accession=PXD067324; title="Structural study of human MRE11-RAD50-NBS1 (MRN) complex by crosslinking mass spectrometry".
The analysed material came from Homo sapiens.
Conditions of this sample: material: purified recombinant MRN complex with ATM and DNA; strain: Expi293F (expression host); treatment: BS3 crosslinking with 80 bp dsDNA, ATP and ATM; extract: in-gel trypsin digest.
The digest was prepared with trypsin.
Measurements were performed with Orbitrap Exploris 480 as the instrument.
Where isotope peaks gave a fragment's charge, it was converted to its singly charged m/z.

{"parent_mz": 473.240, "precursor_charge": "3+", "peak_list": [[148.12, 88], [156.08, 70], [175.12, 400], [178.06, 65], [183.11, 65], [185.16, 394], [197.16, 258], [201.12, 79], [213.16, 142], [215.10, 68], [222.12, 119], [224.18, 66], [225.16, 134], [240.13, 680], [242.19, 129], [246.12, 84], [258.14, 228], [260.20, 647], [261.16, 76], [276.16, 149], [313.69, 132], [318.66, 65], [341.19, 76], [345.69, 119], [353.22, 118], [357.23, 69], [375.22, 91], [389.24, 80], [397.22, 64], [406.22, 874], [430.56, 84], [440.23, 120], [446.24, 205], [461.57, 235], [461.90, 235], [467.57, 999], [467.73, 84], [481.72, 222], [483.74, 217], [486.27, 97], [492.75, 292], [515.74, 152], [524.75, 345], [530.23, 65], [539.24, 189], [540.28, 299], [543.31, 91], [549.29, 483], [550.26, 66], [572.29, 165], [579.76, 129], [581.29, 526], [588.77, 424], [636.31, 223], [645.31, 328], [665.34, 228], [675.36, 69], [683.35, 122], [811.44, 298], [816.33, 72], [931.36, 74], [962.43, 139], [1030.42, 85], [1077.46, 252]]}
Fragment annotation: 224.18 [b2-H2O] | 225.16 [b2-NH3] | 242.19 [b2] | 258.14 [y2-H2O] | 276.16 [y2] | 389.24 [y3] | 397.22 [y6-H2O^2] | 406.22 [y6^2] | 467.57 [precursor-NH3^3] | 481.72 [y7^2] | 530.23 [y8-H2O^2] | 539.24 [y8^2] | 579.76 [y9-H2O^2] | 588.77 [y9^2] | 636.31 [b10^2] | 645.31 [y10^2] | 811.44 [y6] | 962.43 [y7] | 1077.46 [y8]
Peptide candidates:
* KLVDC[Trioxidation]HRELEK: high
Modified residues: trioxidation on C5
Formula: C58H100N18O21S
Monoisotopic mass: 1416.7031 Da
Backbone bonds with an ion: 8 of 10
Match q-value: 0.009
Source protein: DNA repair protein RAD50 (RAD50, Q92878)
Location: 321-331
Species: Homo sapiens
Neutral mass: 1416.698 Da
Stretches of unproven order: H6-E8